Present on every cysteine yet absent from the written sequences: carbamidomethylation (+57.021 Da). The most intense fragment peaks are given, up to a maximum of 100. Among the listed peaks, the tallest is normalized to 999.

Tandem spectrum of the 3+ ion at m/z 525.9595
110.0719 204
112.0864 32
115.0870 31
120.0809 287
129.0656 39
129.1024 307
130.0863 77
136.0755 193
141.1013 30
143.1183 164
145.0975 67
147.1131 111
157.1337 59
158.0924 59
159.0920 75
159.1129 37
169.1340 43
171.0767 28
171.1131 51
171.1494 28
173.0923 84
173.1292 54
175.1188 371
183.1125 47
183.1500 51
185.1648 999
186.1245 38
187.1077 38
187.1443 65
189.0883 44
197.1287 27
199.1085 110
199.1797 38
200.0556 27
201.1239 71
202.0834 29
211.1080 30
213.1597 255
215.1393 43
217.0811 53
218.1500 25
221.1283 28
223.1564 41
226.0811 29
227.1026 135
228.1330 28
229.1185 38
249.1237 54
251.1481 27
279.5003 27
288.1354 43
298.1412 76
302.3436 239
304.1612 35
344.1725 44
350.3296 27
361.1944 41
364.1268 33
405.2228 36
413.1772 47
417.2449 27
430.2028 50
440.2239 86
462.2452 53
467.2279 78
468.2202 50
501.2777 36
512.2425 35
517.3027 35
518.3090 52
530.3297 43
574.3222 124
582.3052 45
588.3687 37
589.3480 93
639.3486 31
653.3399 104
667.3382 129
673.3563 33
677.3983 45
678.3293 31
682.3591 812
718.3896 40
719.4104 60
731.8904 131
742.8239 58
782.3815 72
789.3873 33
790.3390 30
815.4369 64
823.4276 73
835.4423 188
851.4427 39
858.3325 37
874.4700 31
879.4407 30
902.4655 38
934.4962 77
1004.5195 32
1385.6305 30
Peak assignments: 175.12 = y1+; 361.19 = y2+; 462.25 = y3+; 835.44 = y6+; 574.32 = y9++; 682.36 = y11++; 731.89 = y12++; 213.16 = b2+; 501.28 = b9++; 158.09 = y1-NH3+; 344.17 = y2-NH3+; 673.36 = y11-H2O++; 185.16 = a2+; 159.11 = internal-VS-CO; 169.13 = internal-VP-CO; 187.11 = internal-VS; 187.14 = internal-IT-CO; 189.09 = internal-SE-CO; 197.13 = internal-VP; 215.14 = internal-IT; 217.08 = internal-SE; 288.14 = internal-TW; 430.20 = internal-SEGR; 112.09 = immonium R-NH3; 136.08 = immonium Y; 159.09 = immonium W
First choice: LVSEGRVPYITWR (confidence 0.99)
Modifications: none | Elemental formula: C73H114N20O19 | Mass error: -0.2 ppm | Share of listed intensity explained: 46% | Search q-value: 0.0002

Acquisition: Species: Giardia duodenalis assemblage B. Recorded for this sample: strain: WBC6; material: trophozoites; genotype: wild type (untransfected); medium: modified TYI-S-33. The protein sample was treated with trypsin for digestion. Fragmentation was carried out by HCD, with Q Exactive HF as the instrument.